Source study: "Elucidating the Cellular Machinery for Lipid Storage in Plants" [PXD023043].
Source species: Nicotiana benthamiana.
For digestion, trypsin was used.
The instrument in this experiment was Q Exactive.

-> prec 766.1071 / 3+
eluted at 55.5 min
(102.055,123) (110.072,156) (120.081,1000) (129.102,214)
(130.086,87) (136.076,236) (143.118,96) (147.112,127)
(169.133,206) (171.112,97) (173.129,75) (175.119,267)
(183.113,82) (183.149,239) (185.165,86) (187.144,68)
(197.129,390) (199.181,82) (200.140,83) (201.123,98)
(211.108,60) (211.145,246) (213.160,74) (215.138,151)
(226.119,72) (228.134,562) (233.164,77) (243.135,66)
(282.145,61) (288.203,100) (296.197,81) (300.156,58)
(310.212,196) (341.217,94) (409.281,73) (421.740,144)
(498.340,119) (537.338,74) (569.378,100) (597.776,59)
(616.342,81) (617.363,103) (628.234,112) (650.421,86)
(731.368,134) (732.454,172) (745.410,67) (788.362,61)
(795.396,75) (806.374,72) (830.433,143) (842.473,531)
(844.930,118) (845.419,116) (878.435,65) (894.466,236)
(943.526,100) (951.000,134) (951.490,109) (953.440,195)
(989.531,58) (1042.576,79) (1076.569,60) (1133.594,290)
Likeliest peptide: LNLPVLPTTTIGSFPQTVELR
Confidence: high, 90%
Chemical formula: C105H174N26O31 | Theoretical neutral mass: 2295.2838 Da | Mass error: +6.8 ppm | Order not fixed by the main ion series: L1-N2, P4-V5, P7-I11, T17-E19
Ion assignments:
ion	m/z
Imm-F	120.081
b2	228.134
y7	842.473
y10	1133.594
y1	175.119
internal LPV	310.212
y7^2+	421.740
Imm-E	102.055
y5	617.363
y2	288.203
b3	341.217
b6	650.421
a2	200.140
b5	537.338
y6	745.410
internal PTT-18	282.145
b2-17	211.108
y9	1076.569
y8	989.531
internal PTT	300.156